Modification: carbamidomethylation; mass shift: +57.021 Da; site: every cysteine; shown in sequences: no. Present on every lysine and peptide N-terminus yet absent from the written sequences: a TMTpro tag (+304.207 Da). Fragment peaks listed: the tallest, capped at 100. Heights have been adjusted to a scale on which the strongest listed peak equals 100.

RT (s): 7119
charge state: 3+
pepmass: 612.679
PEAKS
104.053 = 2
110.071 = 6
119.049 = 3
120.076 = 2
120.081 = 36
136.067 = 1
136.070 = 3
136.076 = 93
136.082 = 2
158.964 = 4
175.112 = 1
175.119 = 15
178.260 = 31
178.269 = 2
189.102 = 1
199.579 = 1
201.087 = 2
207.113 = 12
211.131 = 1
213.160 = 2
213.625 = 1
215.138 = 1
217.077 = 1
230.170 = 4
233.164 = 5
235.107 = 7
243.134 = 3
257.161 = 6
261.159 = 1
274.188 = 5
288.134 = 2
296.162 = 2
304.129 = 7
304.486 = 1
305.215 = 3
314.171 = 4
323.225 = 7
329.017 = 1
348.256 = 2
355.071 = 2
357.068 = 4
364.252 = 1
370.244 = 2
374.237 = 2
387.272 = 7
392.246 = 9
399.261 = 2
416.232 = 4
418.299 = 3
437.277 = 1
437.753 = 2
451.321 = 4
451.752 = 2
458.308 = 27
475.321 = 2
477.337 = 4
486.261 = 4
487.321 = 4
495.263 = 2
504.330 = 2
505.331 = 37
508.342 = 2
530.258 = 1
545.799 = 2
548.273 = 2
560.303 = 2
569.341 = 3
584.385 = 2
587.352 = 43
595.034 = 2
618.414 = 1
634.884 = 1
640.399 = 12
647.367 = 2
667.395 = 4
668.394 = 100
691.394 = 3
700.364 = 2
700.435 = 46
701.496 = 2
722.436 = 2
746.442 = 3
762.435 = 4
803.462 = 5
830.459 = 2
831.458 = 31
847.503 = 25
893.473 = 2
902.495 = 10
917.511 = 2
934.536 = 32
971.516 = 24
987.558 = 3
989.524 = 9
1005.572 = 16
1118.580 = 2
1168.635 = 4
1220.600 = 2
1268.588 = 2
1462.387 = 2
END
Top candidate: SLYYASFLEALVR
Probability: 0.99
Not ruled out: n/a
Modified residues: only the fixed ones; Elemental formula: C81[13C]7H135N17[15N]2O23; Monoisotopic mass: 1835.0154 Da; Intensity explained: 79%; Backbone bonds with an ion: 12 of 12; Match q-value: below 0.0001; Order not fixed by the main ion series: none
Fragment annotation:
* 668.39 = b3
* 136.08 = Y immonium
* 700.44 = y6
* 587.35 = y5
* 505.33 = b2
* 120.08 = F immonium
* 934.54 = y8
* 831.46 = b4
* 458.31 = y4
* 847.50 = y7
* 971.52 = b6-H2O
* 1005.57 = y9
* 175.12 = y1
* 640.40 = a3
* 207.11 = int. YA-CO
* 902.50 = b5
* 392.25 = b1
* 989.52 = b6
* 235.11 = int. YA
* 387.27 = y3
* 257.16 = y2-NH3
* 803.46 = a4
* 274.19 = y2
* 233.16 = int. FL-CO
* 314.17 = int. LEA
* 1168.64 = y10
* 477.34 = a2
* 487.32 = b2-H2O
* 305.22 = whole tag
* 987.56 = y9-H2O
* 569.34 = y5-H2O
* 243.13 = int. LE
* 213.16 = int. LV
* 917.51 = y8-NH3
* 370.24 = y3-NH3
* 1118.58 = b7-H2O
* 201.09 = int. EA
* 296.16 = int. LEA-H2O
* 364.25 = a1
* 261.16 = int. FL
* 215.14 = int. LE-CO

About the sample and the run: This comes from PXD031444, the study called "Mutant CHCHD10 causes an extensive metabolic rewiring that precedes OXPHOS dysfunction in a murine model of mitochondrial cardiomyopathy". Source species: Mus musculus. Conditions of this sample: material: heart. Proteins were proteolysed with trypsin. The instrument was Orbitrap Fusion Lumos, and the fragmentation method was HCD.